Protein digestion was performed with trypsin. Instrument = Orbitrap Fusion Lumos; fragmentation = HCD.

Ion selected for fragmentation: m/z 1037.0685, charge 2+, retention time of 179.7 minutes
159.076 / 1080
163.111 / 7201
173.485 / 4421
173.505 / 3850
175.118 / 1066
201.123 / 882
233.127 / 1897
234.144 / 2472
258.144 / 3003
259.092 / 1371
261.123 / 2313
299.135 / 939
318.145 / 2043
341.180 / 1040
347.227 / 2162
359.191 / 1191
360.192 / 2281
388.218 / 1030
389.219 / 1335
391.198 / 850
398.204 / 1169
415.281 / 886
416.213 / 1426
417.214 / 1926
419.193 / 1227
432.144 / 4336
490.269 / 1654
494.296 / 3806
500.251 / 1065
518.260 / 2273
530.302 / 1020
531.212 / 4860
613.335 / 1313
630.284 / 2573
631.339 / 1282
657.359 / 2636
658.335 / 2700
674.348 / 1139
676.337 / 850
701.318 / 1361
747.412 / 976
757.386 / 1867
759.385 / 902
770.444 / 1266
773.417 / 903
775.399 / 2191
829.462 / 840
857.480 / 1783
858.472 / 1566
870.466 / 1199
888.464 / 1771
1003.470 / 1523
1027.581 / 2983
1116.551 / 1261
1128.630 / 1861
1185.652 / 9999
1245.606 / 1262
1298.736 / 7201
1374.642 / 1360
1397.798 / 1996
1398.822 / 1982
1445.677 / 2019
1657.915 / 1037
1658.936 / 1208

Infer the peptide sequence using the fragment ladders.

The precursor at m/z 1037.0685, charge 2+, has a neutral mass of 2072.122 Da.

The y-ion series, read from the C-terminus, with a start of 19.018 (water plus a proton):
y2 234.144: +215.126 = a gap (could be K + S, in either order)
y3 347.227: +113.083 = L/I
y4 494.296: +147.069 = F
y5 657.359: +163.063 = Y
y6 770.444: +113.085 = L/I
y7 857.480: +87.036 = S
y9 1027.581: +170.101 = a gap (could be A + V, or G + L/I, in either order)
y10 1128.630: +101.049 = T
y11 1185.652: +57.022 = G
y12 1298.736: +113.084 = L/I
y13 1397.798: +99.062 = V
y15 1657.915: +260.117 = a gap (could be L/I + M(+15.99), or P + Y, in either order)
What is left from the last y ion to MH+: 415.21 = residues left unassigned

b-ion series, N-terminus onward, starting at 1.007 (a proton):
b2 159.076: +158.069 = a gap (could be A + S, or G + T, in either order)
b3 258.144: +99.068 = V
b4 359.191: +101.047 = T
b5 416.213: +57.022 = G
b7 676.337: +260.124 = a gap (could be L/I + M(+15.99), or P + Y, in either order)
b8 775.399: +99.062 = V

These steps get as far as (158.069 Da)VTG(260.124 Da)VLGT(170.101 Da)SLYFL(215.126 Da), leaving the gaps open. L stands for leucine or isoleucine, which have the same mass.

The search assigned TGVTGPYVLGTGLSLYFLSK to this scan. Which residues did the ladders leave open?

158.069: TG, 158.069 by calculation
260.124: PY, 260.116 by calculation
170.101: GL, 170.106 by calculation
215.126: SK, 215.127 by calculation
Calculated mass 2072.119 Da; observed 2072.122 Da.

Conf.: 99%
Identified fragments:
234.14  y2
347.23  y3
494.30  y4
657.36  y5
770.44  y6
857.48  y7
1027.58  y9
1128.63  y10
1185.65  y11
1298.74  y12
1397.80  y13
1657.92  y15
829.46  y15^2
159.08  b2
258.14  b3
359.19  b4
416.21  b5
676.34  b7
775.40  b8
341.18  b4-18
398.20  b5-18
757.39  b8-18
870.47  b9-18
388.22  a5
201.12  int VT
233.13  int PY-28
261.12  int PY
318.15  int GPY
360.19  int PYV
417.21  int GPYV
419.19  int TGPY
631.34  int PYVLGT